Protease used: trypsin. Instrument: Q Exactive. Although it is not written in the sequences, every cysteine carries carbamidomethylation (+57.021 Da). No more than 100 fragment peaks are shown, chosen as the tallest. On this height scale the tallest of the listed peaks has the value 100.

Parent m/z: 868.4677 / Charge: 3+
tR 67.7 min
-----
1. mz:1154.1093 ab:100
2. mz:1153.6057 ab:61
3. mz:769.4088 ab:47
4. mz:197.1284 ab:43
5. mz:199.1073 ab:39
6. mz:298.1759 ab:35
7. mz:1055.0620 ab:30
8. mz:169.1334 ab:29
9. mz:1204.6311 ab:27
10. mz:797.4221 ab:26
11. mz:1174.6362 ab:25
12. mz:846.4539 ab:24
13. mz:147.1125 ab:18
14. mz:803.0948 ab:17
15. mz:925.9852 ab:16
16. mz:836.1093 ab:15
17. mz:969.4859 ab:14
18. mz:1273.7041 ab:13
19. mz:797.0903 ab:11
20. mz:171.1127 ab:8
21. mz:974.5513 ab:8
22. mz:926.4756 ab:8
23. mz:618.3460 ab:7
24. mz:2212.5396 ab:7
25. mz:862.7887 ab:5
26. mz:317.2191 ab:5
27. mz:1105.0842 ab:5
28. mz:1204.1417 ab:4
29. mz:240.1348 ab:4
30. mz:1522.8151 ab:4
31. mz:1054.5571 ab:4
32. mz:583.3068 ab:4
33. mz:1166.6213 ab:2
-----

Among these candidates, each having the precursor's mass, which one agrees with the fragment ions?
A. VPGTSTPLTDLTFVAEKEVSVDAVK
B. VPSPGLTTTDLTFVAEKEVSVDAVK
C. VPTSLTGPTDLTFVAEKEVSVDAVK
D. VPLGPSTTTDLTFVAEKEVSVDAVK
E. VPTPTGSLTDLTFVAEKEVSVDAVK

Selected: E, VPTPTGSLTDLTFVAEKEVSVDAVK. Counting the matched b and y ions gives 11 for A, 11 for B, 13 for C, 11 for D and 15 for E.

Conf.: 99%
Labelled peaks: y1 147.11, a2 169.13, internal-VA 171.11, b2 197.13, internal-PT 199.11, b3 298.18, y3 317.22, y6 618.35, y22³⁺ 769.41, y23³⁺ 803.09, y8 846.45, precursor-NH3³⁺ 862.79, y17²⁺ 925.99, b10 969.49, y9 974.55, y20²⁺ 1054.56, y21²⁺ 1105.08, y22²⁺ 1153.61, y22²⁺ 13C 1154.11, y11 1174.64, y23²⁺ 1204.14, y12 1273.70